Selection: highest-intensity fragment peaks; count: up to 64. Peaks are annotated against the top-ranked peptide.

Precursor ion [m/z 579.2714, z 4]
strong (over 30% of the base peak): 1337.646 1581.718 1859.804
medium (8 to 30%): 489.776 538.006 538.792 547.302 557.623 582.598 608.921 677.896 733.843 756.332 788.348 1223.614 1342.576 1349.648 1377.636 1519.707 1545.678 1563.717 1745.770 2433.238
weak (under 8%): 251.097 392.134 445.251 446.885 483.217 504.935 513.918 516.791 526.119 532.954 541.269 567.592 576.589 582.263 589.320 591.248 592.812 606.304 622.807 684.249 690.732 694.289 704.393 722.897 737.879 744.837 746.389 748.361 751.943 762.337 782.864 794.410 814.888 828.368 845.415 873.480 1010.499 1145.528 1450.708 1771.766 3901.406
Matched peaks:
y9^2+	489.78
y12	1337.65
y13^2+	733.84
y14	1581.72
y15^3+	582.26
y16	1859.80
y14-18	1563.72
Shortlist:
1) AQAAIDYDEDEDGRPKVHVDA - 0.85
Modifications: none | Theoretical neutral mass: 2313.0509 Da | Precursor mass error: +2.4 ppm | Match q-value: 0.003 | Precursor neutral mass: 2313.056 Da | Cleavage: one end was not made by the enzyme | Order not shown by the fragments: A1-I5, D10-D12, G13-A21

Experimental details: The sample comes from Sus scrofa domesticus. Recorded for this sample: material: wound fluid from dressing; time: 24 hours post infection (day 1); extract: endogenous peptides (30 kDa filtrate). The peptides result from digestion with trypsin. Acquisition was done on timsTOF HT.